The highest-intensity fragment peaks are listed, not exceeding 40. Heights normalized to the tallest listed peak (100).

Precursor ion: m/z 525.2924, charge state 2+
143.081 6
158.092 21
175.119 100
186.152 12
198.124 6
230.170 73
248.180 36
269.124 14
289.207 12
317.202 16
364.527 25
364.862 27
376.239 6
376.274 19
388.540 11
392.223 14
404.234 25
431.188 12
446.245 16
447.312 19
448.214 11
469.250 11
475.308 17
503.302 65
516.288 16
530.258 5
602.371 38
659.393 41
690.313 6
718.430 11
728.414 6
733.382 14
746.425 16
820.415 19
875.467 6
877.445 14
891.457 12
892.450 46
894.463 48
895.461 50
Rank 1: (+229.16)-SSVVGSER
Est. probability: 99%
Formula: C40[13C]4H77N12[15N]O16
Calculated mass: 1048.5716 Da
Precursor mass error: -1.3 ppm
Bond coverage: 7 of 7
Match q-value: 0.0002
Taxon: Homo sapiens
Explained peaks: y1 = 175.119 | y4 = 448.214 | y7 = 733.382 | b1 = 317.202 | b2 = 404.234 | b3 = 503.302 | b4 = 602.371 | b5 = 659.393 | b6 = 746.425 | b7 = 875.467 | y1-NH3 = 158.092 | y4-NH3 = 431.188 | y5-NH3 = 530.258 | b6-H2O = 728.414 | a1 = 289.207 | a2 = 376.239 | a3 = 475.308 | a6 = 718.430 | parent-H2O(2+) = 516.288 | tag ion = 230.170

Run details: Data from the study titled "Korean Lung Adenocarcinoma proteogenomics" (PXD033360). Sample origin: Homo sapiens. Experimental condition: material: lung tissue; clinical group: never-smoker lung adenocarcinoma without EGFR or ALK alteration; extract: tryptic peptides, high-pH reversed-phase fraction, global proteome; fraction: 1. The peptides come from proteins digested with trypsin. Spectra from Q Exactive, fragmentation method HCD.